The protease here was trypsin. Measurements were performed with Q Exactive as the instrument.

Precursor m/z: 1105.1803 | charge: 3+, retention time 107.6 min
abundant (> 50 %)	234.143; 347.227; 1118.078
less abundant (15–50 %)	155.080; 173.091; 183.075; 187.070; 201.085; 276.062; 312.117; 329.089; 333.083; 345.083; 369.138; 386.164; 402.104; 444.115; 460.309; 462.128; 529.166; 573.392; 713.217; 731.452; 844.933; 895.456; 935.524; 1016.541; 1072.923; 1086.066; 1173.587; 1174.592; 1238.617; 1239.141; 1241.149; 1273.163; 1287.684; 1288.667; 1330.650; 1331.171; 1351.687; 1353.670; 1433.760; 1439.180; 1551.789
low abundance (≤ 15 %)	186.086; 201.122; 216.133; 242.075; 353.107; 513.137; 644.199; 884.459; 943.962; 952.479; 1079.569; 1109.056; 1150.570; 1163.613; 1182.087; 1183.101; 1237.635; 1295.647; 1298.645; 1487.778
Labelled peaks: {"y2": 234.14, "y3": 347.23, "y4": 460.31, "y5": 573.39, "y7": 731.45, "y11": 1079.57, "y13": 1237.64, "y15": 1351.69, "y17": 1551.79, "y18^2+": 844.93, "b2": 201.09, "y2-18": 216.13, "b2-18": 183.08, "b3-18": 312.12, "a2": 173.09, "internal-GAG": 186.09}
Leading candidate: EAESC[Carbamidomethyl]DC[Carbamidomethyl]LQGFQISHSLGGGTGAGM[Dioxidation]GTLLISK 40%; or none of these 60%